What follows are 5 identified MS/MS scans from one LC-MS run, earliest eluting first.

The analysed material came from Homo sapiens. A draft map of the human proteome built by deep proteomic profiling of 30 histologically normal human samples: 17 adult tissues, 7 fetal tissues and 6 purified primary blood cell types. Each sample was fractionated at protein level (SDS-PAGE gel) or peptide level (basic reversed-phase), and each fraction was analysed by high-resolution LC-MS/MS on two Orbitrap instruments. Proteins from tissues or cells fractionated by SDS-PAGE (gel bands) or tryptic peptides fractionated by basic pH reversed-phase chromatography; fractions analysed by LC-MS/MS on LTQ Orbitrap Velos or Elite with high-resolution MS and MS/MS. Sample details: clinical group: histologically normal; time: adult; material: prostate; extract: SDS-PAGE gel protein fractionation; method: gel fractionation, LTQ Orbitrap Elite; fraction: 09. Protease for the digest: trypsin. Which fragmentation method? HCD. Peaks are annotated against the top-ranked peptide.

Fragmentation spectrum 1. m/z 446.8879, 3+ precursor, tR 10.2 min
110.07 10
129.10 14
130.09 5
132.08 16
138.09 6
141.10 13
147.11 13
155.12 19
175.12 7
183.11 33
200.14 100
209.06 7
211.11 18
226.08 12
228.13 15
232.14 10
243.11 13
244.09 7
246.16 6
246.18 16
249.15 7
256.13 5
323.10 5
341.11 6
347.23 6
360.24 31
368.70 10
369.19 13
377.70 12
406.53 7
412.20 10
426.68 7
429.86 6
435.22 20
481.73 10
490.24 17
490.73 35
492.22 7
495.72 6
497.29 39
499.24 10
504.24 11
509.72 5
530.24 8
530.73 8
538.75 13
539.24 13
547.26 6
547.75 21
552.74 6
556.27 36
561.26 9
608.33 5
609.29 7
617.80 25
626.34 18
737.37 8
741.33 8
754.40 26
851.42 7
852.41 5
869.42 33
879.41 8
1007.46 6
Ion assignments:
* 147.11 = y1 +K
* 360.24 = y3 +GR
* 497.29 = y4 +H
* 249.15 = y4 2+
* 626.34 = y5 +Q(+0.98)
* 754.40 = y6 +Q
* 377.70 = y6 2+
* 869.42 = y7 +D
* 435.22 = y7 2+
* 499.24 = y8 2+ +Q
* 556.27 = y9 2+ +N
* 228.13 = b2 +NL
* 129.10 = y1-H2O
* 130.09 = y1-NH3
* 737.37 = y6-NH3
* 369.19 = y6-NH3 2+
* 851.42 = y7-H2O
* 490.24 = y8-H2O 2+
* 490.73 = y8-NH3 2+
* 547.26 = y9-H2O 2+
* 547.75 = y9-NH3 2+
* 211.11 = b2-NH3
* 509.72 = b9-H2O 2+
* 200.14 = a2
* 243.11 = internal-NQ
* 244.09 = internal-QD
* 110.07 = imm(H)
Best candidate: NLNQDQQ(+0.98)HGRK
Assignment confidence: fairly confident
Chemical formula: C53H87N21O20 | Calculated monoisotopic mass: 1337.6436 Da | Matched intensity: 60% | Bonds covered: 8 of 10 | Protein: Semenogelin-1 (SEMG1, P04279) | Protein's organism: Homo sapiens | Order taken from the database: N1-L2, G9-R10

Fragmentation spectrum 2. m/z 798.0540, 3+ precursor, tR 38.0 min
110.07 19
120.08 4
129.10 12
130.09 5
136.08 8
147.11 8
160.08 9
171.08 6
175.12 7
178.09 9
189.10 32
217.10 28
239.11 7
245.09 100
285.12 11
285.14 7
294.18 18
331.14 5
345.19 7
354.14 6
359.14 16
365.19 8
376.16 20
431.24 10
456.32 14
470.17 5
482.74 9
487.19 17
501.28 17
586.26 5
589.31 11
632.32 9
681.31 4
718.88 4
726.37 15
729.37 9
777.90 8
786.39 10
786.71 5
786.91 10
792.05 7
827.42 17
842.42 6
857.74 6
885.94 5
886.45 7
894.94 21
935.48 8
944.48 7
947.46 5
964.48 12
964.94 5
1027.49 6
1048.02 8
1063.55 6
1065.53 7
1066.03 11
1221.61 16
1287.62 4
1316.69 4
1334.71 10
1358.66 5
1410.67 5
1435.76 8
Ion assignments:
* 147.11 = y1 +K
* 294.18 = y2 +F
* 431.24 = y3 +H
* 589.31 = y5 +SA
* 726.37 = y6 +H
* 827.42 = y7 +T
* 964.48 = y8 +H
* 482.74 = y8 2+
* 1063.55 = y9 +V
* 1221.61 = y11 +GT
* 1334.71 = y12 +L
* 1435.76 = y13 +T
* 786.91 = y14 2+ +H
* 894.94 = y16 2+ +SE
* 944.48 = y17 2+ +V
* 1065.53 = y19 2+ +NQ
* 129.10 = y1-H2O
* 130.09 = y1-NH3
* 947.46 = y8-NH3
* 1316.69 = y12-H2O
* 777.90 = y14-H2O 2+
* 842.42 = y15-H2O 2+
* 885.94 = y16-H2O 2+
* 935.48 = y17-H2O 2+
* 245.09 = b2-H2O
* 359.14 = b3-H2O
* 487.19 = b4-H2O
* 1410.67 = b13-H2O
* 178.09 = a1
* 792.05 = p-H2O 3+
* 239.11 = internal-HT
* 285.14 = internal-HF
* 354.14 = internal-SEH
* 110.07 = imm(H)
* 120.08 = imm(F)
* 136.08 = imm(Y)
* 1066.03 = y19 2+ iso1
Best candidate: (+42.01)-YGNQVSEHTLGTVHTHSAHFK
Assignment confidence: confident
Chemical formula: C105H154N32O33 | Calculated monoisotopic mass: 2391.1356 Da | Matched intensity: 64% | Bonds covered: 15 of 20 | Protein: Amine oxidase [copper-containing] 3 (AOC3, Q16853) | Protein's organism: Homo sapiens | Order taken from the database: Y1-G2, N3-Q4, S6-E7, G11-T12, S17-A18

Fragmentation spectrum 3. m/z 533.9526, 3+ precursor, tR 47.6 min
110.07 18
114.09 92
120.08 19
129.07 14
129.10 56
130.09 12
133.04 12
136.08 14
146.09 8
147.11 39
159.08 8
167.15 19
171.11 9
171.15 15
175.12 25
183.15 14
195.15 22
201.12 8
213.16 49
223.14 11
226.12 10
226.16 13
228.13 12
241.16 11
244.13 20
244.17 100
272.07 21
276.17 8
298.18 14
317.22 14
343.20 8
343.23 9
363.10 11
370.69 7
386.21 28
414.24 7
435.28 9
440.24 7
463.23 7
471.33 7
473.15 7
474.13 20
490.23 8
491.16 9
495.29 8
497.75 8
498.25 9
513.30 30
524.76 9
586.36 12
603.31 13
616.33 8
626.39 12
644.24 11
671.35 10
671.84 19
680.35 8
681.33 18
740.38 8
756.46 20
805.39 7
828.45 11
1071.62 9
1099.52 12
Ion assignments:
* 147.11 = y1 +K
* 244.17 = y2 +P
* 343.23 = y3 +V
* 471.33 = y4 +K
* 586.36 = y5 +D
* 756.46 = y7 +GL
* 435.28 = y8 2+ +L
* 1071.62 = y10 +SD
* 616.33 = y11 2+ +C(+57.02)
* 680.35 = y12 2+ +Q
* 241.16 = b2 +(+42.01)-VV
* 129.10 = y1-H2O
* 130.09 = y1-NH3
* 226.16 = y2-H2O
* 671.35 = y12-H2O 2+
* 671.84 = y12-NH3 2+
* 223.14 = b2-H2O
* 114.09 = a1
* 213.16 = a2
* 343.20 = internal-DKV
* 363.10 = internal-C(+57.02)SD
* 414.24 = internal-GLDK
* 491.16 = internal-QC(+57.02)SD
* 133.04 = imm(C(cam))
Best candidate: (+42.01)-VVQC(+57.02)SDLGLDKVPK
Assignment confidence: confident
Chemical formula: C69H118N18O23S | Calculated monoisotopic mass: 1598.8338 Da | Matched intensity: 51% | Bonds covered: 10 of 13 | Protein: Decorin (DCN, P07585) | Protein's organism: Homo sapiens | Order taken from the database: V1-V2, S5-D6, G8-L9

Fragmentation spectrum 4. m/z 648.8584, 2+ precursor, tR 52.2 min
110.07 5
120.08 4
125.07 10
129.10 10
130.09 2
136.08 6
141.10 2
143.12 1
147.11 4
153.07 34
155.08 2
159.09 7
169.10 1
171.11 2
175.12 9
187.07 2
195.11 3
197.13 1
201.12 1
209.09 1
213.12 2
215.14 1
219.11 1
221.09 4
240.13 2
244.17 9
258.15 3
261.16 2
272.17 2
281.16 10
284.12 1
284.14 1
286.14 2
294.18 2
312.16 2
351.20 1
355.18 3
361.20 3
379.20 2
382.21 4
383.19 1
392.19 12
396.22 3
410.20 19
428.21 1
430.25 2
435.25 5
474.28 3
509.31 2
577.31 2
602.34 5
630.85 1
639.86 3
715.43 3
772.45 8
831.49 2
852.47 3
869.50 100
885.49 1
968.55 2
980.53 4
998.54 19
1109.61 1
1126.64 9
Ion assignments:
* 175.12 = y1 +R
* 361.20 = y2 +W
* 474.28 = y3 +I
* 602.34 = y4 +Q
* 715.43 = y5 +L
* 772.45 = y6 +G
* 869.50 = y7 +P
* 435.25 = y7 2+
* 998.54 = y8 +E
* 1126.64 = y9 +K
* 428.21 = b4
* 852.47 = y7-NH3
* 980.53 = y8-H2O
* 1109.61 = y9-NH3
* 153.07 = b2-H2O
* 281.16 = b3-H2O
* 410.20 = b4-H2O
* 639.86 = p-H2O 2+
* 143.12 = internal-GL-CO
* 155.08 = internal-PG
* 171.11 = internal-GL
* 240.13 = internal-KE-H2O
* 258.15 = internal-KE
* 284.12 = internal-EPG
* 396.22 = internal-PGLQ
* 509.31 = internal-PGLQI
* 159.09 = imm(W)
Best candidate: (+42.01)-AGKEPGLQIWR
Assignment confidence: confident
Chemical formula: C59H93N17O16 | Calculated monoisotopic mass: 1295.6986 Da | Matched intensity: 69% | Bonds covered: 9 of 10 | Protein: Gelsolin (GSN, P06396) | Protein's organism: Homo sapiens | Order taken from the database: A1-G2

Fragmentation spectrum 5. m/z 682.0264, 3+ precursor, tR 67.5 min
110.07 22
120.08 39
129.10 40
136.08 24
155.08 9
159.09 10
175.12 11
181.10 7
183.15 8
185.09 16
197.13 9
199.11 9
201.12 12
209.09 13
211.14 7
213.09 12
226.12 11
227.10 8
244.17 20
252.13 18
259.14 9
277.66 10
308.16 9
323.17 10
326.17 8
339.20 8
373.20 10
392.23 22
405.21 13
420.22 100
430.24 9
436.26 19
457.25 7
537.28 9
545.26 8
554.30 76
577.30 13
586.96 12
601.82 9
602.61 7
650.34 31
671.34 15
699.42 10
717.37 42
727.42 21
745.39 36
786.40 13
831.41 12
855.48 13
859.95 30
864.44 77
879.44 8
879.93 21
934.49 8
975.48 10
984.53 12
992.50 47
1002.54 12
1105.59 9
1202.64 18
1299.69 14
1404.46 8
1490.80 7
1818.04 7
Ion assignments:
* 175.12 = y1 +R
* 457.25 = y4 +QGP
* 554.30 = y5 +P
* 277.66 = y5 2+
* 717.37 = y6 +Y
* 864.44 = y7 +F
* 992.50 = y8 +Q
* 1105.59 = y9 +L
* 1202.64 = y10 +P
* 601.82 = y10 2+
* 1299.69 = y11 +P
* 650.34 = y11 2+
* 859.95 = y16 2+
* 227.10 = b2 +(+42.01)-SP
* 326.17 = b3 +V
* 577.30 = b6 +PPG
* 745.39 = b8 +PA
* 537.28 = y5-NH3
* 975.48 = y8-NH3
* 209.09 = b2-H2O
* 308.16 = b3-H2O
* 405.21 = b4-H2O
* 199.11 = a2
* 155.08 = internal-PG
* 183.15 = internal-PL-CO
* 197.13 = internal-PV
* 211.14 = internal-PL
* 226.12 = internal-PQ
* 252.13 = internal-PPG
* 323.17 = internal-PGPA
* 339.20 = internal-PLQ
* 420.22 = internal-PPGPA
* 436.26 = internal-PPLQ
* 120.08 = imm(F)
* 136.08 = imm(Y)
Best candidate: (+42.01)-SPVPPGPAPPLQFYPQGPR
Assignment confidence: confident
Chemical formula: C97H142N24O25 | Calculated monoisotopic mass: 2043.0578 Da | Matched intensity: 67% | Bonds covered: 12 of 18 | Protein: Amine oxidase [copper-containing] 3 (AOC3, Q16853) | Protein's organism: Homo sapiens | Order taken from the database: S1-P2, P4-G6, P7-A8, Q16-P18